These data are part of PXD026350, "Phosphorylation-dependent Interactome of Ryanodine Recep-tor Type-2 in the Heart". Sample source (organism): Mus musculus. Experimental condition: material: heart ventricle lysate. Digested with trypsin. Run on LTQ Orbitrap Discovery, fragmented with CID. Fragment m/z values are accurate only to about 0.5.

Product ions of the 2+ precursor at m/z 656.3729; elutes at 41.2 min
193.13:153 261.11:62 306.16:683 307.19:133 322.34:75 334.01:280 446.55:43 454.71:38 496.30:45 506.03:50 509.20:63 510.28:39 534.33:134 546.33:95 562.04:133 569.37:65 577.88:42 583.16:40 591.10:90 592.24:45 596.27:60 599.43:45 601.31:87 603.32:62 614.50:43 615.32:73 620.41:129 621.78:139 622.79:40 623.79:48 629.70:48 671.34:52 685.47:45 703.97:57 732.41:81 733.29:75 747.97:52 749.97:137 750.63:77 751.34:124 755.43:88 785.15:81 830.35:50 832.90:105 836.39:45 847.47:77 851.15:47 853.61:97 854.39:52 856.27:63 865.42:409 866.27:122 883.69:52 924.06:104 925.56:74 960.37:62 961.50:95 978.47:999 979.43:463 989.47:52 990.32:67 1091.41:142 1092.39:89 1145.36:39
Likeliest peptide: [Carbamidomethyl]-YLLDQYALKK
Certainty: 80%
Observed mass: 1310.731 Da
Fragment assignments:
193.13 153 a(1)
261.11 62 unassigned
306.16 683 a(2)
307.19 133 unassigned
322.34 75 unassigned
334.01 280 b(2)
446.55 43 unassigned
454.71 38 unassigned
496.30 45 unassigned
506.03 50 unassigned
509.20 63 unassigned
510.28 39 unassigned
534.33 134 unassigned
546.33 95 y(9)++
562.04 133 b(4)
569.37 65 unassigned
577.88 42 unassigned
583.16 40 unassigned
591.10 90 unassigned
592.24 45 unassigned
596.27 60 unassigned
599.43 45 unassigned
601.31 87 unassigned
603.32 62 unassigned
614.50 43 unassigned
615.32 73 unassigned
620.41 129 unassigned
621.78 139 unassigned
622.79 40 unassigned
623.79 48 unassigned
629.70 48 unassigned
671.34 52 unassigned
685.47 45 unassigned
703.97 57 unassigned
732.41 81 unassigned
733.29 75 unassigned
747.97 52 unassigned
749.97 137 unassigned
750.63 77 unassigned
751.34 124 unassigned
755.43 88 unassigned
785.15 81 unassigned
830.35 50 unassigned
832.90 105 unassigned
836.39 45 unassigned
847.47 77 unassigned
851.15 47 unassigned
853.61 97 unassigned
854.39 52 unassigned
856.27 63 unassigned
865.42 409 y(7)
866.27 122 y(7) isotope
883.69 52 unassigned
924.06 104 b(7)
925.56 74 unassigned
960.37 62 y(8)-H2O
961.50 95 y(8)-NH3
978.47 999 y(8)
979.43 463 y(8) isotope
989.47 52 unassigned
990.32 67 unassigned
1091.41 142 y(9)
1092.39 89 y(9) isotope
1145.36 39 unassigned